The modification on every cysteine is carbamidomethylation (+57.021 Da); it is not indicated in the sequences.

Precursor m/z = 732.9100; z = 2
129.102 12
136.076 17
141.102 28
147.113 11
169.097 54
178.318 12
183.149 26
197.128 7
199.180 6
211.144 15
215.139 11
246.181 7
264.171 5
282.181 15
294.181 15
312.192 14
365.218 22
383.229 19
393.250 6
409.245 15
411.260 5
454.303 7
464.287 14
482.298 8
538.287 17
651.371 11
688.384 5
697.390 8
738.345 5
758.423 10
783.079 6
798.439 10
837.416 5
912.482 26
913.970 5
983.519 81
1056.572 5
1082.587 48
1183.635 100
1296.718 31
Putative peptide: APITVANFIEYVK
Match confidence: more likely than not
Alternatives: APLTVANFIEYVK (less likely)
The I/L forms fit the peaks equally well.
What each peak is for the leading candidate: [(129.10, "y1-H2O"), (136.08, "Y immonium"), (141.10, "a2"), (147.11, "y1"), (169.10, "b2"), (183.15, "int PI-CO"), (197.13, "int IT-H2O"), (211.14, "int PI"), (215.14, "int IT"), (246.18, "y2"), (264.17, "b3-H2O"), (282.18, "b3"), (294.18, "int PIT-H2O"), (312.19, "int PIT"), (365.22, "b4-H2O"), (383.23, "b4"), (409.25, "y3"), (411.26, "int PITV"), (454.30, "a5"), (464.29, "b5-H2O"), (482.30, "b5"), (538.29, "y4"), (651.37, "y5"), (688.38, "y12-H2O(2+)"), (697.39, "y12(2+)"), (798.44, "y6"), (912.48, "y7"), (983.52, "y8"), (1056.57, "b10"), (1082.59, "y9"), (1183.64, "y10"), (1296.72, "y11")]

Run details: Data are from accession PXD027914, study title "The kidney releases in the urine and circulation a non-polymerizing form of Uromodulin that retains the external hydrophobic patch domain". The sample: organism: Homo sapiens; method: Orbitrap Fusion Lumos, trypsin digest, EThcD. The digestion used trypsin. Fragmentation = HCD.